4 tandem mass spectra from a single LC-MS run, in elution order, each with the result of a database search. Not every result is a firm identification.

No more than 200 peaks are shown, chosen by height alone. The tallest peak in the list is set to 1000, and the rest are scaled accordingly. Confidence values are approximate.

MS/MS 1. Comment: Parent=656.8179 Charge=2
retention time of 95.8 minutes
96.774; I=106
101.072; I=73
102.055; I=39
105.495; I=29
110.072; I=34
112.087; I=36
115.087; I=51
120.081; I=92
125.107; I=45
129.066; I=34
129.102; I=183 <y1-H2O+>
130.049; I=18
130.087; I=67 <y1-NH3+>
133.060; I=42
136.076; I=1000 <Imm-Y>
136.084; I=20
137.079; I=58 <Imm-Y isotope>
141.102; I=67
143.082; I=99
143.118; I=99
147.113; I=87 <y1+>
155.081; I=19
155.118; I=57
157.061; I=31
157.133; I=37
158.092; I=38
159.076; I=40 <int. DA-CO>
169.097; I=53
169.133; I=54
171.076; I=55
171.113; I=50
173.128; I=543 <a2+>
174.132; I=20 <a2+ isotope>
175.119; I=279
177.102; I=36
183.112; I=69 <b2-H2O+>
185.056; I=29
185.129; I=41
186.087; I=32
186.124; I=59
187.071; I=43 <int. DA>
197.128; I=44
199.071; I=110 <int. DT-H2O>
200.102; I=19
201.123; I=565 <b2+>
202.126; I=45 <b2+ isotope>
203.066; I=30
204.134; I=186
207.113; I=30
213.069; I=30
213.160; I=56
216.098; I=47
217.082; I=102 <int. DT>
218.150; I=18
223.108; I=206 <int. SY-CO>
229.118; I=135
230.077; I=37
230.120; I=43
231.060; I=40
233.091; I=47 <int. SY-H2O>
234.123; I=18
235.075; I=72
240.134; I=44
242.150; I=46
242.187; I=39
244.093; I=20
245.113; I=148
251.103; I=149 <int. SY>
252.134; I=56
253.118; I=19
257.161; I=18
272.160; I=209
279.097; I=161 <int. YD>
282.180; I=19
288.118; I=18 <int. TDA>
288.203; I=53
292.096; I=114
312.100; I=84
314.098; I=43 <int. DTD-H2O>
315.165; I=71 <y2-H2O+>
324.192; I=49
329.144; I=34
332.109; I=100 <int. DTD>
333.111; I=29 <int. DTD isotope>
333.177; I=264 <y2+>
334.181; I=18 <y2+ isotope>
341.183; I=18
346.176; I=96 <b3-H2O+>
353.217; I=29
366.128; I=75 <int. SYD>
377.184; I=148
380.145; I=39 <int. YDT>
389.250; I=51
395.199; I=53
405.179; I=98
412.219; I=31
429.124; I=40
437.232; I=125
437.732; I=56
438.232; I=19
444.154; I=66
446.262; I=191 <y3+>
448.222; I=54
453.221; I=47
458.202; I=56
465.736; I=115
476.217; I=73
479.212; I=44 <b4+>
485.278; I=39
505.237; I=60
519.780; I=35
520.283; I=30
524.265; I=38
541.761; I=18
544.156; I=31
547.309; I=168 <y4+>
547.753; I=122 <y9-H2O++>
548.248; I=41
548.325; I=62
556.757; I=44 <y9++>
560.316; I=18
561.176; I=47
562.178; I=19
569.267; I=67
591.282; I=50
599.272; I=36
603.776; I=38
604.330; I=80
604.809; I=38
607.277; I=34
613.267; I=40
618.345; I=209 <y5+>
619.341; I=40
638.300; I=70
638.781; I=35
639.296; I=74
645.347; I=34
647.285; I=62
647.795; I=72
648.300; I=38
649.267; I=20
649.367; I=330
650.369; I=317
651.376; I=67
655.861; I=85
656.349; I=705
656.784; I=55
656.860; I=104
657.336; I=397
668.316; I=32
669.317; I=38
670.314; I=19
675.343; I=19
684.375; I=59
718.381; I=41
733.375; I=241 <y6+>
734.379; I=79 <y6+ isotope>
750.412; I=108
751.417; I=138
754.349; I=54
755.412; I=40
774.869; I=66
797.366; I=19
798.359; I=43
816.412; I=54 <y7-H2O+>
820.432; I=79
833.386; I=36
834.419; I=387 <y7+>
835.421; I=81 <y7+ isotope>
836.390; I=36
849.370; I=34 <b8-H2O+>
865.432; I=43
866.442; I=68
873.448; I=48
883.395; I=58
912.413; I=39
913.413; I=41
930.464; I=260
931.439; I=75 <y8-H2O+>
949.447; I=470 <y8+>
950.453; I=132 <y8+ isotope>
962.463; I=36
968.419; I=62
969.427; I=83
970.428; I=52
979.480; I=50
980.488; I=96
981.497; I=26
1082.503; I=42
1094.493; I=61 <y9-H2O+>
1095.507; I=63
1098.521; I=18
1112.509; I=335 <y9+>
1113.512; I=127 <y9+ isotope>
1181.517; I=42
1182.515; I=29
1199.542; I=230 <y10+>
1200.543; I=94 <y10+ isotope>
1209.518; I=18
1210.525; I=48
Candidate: LSYDTDATIE(cam)K
Confidence: favoured, 70%
Competing matches: another sequence or form [outside chance, 30%]

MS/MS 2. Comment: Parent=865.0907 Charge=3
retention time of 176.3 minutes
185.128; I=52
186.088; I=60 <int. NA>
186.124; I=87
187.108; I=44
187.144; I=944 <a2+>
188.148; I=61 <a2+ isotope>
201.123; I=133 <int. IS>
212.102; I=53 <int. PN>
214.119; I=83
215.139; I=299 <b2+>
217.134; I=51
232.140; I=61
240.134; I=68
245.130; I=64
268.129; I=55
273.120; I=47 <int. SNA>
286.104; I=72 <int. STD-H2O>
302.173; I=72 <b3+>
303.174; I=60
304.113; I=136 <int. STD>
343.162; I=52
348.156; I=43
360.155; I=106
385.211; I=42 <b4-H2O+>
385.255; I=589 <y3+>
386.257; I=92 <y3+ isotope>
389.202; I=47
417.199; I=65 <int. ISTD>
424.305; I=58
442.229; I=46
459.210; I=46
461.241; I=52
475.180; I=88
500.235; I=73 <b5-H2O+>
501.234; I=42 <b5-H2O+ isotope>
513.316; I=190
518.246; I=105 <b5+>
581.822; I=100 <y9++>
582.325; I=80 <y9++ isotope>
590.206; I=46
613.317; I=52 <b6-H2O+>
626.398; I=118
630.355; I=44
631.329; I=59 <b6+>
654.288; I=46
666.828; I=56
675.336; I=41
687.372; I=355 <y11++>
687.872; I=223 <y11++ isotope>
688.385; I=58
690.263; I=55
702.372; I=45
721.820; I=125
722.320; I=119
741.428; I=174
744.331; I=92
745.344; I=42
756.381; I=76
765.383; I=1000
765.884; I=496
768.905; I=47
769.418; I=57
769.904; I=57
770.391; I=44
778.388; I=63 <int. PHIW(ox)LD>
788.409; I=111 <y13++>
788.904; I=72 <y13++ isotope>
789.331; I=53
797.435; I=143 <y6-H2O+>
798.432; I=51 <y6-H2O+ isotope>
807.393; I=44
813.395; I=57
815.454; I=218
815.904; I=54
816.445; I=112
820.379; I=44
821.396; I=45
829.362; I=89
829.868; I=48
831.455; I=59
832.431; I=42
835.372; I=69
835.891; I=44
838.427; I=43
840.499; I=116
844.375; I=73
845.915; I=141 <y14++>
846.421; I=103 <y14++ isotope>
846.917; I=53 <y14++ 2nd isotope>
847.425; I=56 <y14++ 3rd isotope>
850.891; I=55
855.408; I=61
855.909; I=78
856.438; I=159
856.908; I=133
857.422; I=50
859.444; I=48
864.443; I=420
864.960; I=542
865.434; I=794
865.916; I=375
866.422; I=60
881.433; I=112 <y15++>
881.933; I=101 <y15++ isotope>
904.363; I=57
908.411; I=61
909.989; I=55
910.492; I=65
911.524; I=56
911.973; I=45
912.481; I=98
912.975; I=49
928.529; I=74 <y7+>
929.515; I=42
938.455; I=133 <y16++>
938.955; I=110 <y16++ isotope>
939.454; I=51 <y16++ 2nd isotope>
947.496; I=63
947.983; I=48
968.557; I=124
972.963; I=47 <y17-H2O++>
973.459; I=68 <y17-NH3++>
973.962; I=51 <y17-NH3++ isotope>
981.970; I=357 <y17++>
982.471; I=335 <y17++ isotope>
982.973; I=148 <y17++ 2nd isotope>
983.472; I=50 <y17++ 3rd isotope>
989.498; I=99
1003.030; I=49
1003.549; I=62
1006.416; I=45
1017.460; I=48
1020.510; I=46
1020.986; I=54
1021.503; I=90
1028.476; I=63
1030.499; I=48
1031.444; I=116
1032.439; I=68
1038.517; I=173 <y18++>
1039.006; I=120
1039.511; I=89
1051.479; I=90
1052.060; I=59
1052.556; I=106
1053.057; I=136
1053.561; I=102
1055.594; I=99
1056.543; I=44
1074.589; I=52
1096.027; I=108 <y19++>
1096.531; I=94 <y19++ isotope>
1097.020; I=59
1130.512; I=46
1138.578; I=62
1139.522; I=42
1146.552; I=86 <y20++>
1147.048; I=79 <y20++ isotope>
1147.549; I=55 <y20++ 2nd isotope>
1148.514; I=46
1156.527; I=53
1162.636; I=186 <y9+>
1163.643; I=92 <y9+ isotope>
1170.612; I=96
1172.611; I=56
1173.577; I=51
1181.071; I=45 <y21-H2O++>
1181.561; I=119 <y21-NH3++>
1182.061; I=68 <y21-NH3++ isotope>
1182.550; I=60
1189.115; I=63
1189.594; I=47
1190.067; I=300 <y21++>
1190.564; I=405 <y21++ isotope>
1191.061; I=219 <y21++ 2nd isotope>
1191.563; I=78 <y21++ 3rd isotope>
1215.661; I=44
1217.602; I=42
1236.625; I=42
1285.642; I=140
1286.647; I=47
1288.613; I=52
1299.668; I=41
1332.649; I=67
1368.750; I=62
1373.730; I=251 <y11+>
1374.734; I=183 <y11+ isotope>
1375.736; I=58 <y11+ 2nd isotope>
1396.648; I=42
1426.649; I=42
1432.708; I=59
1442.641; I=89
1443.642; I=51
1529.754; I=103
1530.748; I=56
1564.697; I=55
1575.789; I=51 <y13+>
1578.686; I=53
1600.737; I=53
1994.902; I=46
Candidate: TISTDISNADSDPNPHIW(ox)LDPIR
Confidence: favoured, 70%
Competing matches: another sequence or form [outside chance, 30%]

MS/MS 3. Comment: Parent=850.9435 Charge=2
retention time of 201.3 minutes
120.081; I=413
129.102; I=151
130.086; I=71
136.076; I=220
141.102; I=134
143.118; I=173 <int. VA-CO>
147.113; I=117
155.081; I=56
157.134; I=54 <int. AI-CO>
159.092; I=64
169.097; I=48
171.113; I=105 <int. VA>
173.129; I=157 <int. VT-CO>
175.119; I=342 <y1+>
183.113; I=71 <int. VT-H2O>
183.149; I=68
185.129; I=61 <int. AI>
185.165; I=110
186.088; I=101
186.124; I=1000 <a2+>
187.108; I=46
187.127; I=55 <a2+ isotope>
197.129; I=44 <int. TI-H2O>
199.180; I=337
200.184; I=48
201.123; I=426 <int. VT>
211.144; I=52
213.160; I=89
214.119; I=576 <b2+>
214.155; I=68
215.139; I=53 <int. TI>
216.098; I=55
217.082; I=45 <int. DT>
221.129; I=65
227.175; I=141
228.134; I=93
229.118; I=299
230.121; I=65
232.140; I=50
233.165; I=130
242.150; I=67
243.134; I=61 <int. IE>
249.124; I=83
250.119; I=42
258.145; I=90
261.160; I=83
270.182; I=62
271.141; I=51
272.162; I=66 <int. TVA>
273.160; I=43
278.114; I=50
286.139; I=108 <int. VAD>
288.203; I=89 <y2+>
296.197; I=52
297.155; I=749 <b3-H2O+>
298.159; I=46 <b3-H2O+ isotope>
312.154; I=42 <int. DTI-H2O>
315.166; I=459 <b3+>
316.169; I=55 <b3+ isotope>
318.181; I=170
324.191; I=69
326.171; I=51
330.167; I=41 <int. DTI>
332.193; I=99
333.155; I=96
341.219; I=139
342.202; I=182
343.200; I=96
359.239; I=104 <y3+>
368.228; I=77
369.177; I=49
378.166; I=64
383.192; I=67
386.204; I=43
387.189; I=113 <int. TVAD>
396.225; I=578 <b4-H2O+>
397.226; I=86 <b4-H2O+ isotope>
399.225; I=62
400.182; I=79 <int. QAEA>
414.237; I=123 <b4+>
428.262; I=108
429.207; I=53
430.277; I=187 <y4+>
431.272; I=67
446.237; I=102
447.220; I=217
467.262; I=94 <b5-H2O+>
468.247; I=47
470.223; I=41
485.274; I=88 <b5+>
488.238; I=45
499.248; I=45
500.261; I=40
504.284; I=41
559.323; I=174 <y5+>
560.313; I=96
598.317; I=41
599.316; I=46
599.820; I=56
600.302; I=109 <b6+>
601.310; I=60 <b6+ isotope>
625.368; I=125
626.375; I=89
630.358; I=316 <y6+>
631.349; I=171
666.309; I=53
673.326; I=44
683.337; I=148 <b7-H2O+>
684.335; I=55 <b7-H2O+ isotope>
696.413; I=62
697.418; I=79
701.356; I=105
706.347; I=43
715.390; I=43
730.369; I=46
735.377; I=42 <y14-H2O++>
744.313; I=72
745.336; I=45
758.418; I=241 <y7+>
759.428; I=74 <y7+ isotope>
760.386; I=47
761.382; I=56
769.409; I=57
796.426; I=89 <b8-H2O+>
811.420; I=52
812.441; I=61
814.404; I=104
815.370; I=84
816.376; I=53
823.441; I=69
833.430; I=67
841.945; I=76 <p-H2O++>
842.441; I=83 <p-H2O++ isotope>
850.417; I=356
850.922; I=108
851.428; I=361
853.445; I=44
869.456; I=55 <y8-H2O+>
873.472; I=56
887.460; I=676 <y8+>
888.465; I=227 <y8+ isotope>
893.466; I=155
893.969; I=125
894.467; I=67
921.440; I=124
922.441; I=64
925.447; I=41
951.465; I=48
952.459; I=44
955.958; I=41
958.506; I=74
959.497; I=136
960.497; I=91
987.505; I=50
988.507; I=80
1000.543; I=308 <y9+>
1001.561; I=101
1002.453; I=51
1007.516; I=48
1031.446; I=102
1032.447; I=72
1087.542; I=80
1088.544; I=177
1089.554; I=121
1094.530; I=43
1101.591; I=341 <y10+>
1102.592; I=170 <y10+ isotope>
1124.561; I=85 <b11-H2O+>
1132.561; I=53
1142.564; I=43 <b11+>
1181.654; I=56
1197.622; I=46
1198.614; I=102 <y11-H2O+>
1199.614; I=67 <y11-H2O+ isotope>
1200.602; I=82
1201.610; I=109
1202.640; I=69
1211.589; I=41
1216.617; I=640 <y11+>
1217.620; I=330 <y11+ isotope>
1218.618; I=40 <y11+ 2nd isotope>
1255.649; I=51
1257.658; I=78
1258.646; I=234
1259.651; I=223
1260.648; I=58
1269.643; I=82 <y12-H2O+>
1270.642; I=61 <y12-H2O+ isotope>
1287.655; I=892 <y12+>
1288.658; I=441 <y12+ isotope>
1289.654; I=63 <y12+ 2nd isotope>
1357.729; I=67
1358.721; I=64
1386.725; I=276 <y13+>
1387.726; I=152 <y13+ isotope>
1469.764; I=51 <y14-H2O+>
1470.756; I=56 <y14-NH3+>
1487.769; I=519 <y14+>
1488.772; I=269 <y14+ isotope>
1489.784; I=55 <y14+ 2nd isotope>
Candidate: (cam)-GVTVADTIEQAEAAIR
Confidence: favoured, 65%
Competing matches: another sequence or form [outside chance, 35%]

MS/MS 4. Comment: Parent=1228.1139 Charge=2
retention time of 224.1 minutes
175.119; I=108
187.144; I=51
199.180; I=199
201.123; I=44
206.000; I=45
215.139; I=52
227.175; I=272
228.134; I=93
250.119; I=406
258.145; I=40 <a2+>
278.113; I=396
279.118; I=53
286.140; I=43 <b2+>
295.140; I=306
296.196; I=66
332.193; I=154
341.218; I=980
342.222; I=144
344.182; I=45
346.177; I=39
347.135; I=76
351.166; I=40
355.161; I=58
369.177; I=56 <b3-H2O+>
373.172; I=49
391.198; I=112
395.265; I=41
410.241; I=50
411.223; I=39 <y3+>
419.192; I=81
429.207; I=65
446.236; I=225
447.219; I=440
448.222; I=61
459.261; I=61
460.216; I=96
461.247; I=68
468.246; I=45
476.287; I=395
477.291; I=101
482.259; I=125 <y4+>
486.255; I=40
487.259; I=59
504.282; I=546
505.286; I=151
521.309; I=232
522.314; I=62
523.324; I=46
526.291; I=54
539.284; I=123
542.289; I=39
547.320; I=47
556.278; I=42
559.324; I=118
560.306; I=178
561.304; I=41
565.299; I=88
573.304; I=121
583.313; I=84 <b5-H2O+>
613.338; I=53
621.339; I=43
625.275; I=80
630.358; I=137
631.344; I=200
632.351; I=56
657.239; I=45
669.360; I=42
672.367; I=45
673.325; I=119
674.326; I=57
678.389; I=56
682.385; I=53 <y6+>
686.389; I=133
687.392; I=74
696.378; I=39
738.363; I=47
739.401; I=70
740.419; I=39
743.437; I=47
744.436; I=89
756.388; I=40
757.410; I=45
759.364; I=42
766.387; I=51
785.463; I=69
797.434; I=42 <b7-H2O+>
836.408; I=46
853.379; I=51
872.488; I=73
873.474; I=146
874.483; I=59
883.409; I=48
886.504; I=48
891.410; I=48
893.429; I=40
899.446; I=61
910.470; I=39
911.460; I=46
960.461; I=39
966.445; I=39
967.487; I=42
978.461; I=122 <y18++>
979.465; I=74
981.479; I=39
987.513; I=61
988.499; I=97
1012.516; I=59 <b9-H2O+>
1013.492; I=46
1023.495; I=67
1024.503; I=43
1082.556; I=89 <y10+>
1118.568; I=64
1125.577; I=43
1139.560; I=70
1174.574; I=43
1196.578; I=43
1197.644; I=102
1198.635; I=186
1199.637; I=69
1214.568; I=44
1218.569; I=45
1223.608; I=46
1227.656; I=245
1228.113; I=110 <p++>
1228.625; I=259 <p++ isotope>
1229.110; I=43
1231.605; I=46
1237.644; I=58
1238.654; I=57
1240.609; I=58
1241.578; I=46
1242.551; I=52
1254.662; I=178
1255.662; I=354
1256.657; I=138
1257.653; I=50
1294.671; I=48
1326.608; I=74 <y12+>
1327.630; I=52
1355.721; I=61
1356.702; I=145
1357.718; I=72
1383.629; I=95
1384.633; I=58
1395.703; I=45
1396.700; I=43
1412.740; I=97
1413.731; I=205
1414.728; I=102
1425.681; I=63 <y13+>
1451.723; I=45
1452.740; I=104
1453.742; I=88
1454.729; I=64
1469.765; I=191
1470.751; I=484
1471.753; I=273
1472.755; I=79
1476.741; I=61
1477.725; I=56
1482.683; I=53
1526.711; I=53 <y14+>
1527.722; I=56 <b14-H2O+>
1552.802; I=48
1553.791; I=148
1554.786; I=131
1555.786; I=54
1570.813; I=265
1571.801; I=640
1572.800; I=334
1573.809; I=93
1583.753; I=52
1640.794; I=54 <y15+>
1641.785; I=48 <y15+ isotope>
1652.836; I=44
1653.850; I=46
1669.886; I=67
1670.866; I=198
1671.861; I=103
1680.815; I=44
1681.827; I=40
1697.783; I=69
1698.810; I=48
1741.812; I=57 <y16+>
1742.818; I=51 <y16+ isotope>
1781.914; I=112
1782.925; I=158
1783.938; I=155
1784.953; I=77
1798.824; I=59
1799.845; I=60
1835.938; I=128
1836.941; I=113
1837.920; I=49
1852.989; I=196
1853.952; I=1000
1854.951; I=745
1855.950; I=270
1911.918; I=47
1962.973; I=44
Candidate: (cam)-EVTLTLTNTVEDGDEVTVAYTK
Confidence: outside chance, 20%
Competing matches: E(cam)VTLTLTNTVEDGDEVTVAYTK [outside chance, 10%]; another sequence or form [favoured, 70%]
Same sequence; the site is what is uncertain.

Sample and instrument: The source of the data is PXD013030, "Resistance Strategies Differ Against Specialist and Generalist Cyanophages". Conditions of this sample: organism: Synechococcus; treatment: cyanophage infection. The peptides come from proteins digested with trypsin. These are HCD spectra acquired on Q Exactive.